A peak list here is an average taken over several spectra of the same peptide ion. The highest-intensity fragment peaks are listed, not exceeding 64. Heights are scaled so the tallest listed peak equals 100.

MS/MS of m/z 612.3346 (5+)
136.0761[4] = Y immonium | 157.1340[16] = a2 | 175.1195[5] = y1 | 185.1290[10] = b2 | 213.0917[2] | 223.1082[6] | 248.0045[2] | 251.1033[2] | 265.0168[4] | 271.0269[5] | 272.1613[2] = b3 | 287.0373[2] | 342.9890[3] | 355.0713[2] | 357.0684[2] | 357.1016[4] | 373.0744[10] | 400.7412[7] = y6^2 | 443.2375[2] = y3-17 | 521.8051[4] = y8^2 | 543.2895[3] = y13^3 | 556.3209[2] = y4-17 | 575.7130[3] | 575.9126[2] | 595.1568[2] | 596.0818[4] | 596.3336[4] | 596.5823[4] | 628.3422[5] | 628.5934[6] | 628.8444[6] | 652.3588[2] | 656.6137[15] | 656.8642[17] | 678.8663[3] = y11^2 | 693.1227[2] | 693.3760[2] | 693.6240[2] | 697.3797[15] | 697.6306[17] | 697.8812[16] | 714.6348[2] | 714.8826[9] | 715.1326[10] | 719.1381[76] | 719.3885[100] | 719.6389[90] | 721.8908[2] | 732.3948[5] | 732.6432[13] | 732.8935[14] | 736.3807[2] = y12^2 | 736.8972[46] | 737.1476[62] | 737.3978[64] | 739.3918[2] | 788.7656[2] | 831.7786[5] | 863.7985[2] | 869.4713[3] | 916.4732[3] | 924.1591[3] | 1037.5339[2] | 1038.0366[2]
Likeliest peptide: LASYLEKVRQLERDNAELENLIRER
ID confidence: 0.90
Modifications: none; Elemental formula: C131H221N41O43; Calculated mass: 3056.6367 Da; Bonds covered: 8 of 24; Residues the ladder does not order: L1-A2, Y4-E12, N15-E17, L18-E19, N20-E24

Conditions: Sample origin: Homo sapiens. Fragmentation method: HCD.